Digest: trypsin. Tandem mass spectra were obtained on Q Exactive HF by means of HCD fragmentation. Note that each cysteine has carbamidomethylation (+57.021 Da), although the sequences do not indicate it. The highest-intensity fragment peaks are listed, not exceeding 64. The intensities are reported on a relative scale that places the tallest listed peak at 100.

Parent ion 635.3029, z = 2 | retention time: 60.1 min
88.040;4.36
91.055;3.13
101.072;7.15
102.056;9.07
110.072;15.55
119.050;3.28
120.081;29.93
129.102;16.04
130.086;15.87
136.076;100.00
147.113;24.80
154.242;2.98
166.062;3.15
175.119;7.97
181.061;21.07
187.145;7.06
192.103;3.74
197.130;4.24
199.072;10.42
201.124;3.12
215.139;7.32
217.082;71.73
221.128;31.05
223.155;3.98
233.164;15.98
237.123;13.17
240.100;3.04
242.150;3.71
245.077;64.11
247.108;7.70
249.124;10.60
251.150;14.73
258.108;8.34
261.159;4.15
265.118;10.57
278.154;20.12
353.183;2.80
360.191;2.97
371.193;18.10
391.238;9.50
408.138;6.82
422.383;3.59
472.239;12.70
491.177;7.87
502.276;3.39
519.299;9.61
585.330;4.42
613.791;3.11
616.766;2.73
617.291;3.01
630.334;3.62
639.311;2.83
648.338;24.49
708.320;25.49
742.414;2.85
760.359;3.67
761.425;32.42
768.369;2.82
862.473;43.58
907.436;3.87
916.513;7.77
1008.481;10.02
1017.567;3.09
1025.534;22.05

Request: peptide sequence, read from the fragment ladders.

Since the precursor at m/z 635.3029 has charge 2+, its neutral mass is 1268.591 Da.

y ions in order from the C-terminus, measured from water plus a proton (19.018):
y1 147.113: +128.095 = K
y2 278.154: +131.041 = M
y3 391.238: +113.084 = L/I
y4 519.299: +128.061 = Q
y5 648.338: +129.039 = E
y6 761.425: +113.087 = L/I
y7 862.473: +101.048 = T
y8 1025.534: +163.061 = Y
From the last y ion to the intact peptide (MH+): 244.06 = a gap that could be D + E

b-ion ladder, read starting at the N-terminus, from a single proton (1.007):
b2 245.077: +244.070 = a gap that could be D + E, or M(+15.99) + P
b3 408.138: +163.061 = Y

That gives [244.070 Da]YTLEQLMK; these steps do not settle the rest. L = Leu or Ile.

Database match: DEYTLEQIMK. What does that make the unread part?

244.070 Da is DE, whose residues add up to 244.070.
The whole peptide comes to 1268.596 Da, against 1268.591 measured.

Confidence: very high
Matched peaks: 88.040 a1 | 101.072 imm. Q | 102.056 imm. E | 129.102 y1-H2O | 130.086 y1-NH3 | 136.076 imm. Y | 147.113 y1 | 187.145 internal-TL-CO | 197.130 internal-TL-H2O | 215.139 internal-TL | 217.082 a2 | 237.123 internal-YT-CO | 240.100 internal-EQ-H2O | 242.150 internal-QI | 245.077 b2 | 247.108 internal-YT-H2O | 258.108 internal-EQ | 265.118 internal-YT | 278.154 y2 | 353.183 internal-LEQ-H2O | 371.193 internal-LEQ | 391.238 y3 | 408.138 b3 | 472.239 internal-TLEQ | 491.177 b4-H2O | 519.299 y4 | 630.334 y5-H2O | 648.338 y5 | 761.425 y6 | 862.473 y7 | 1025.534 y8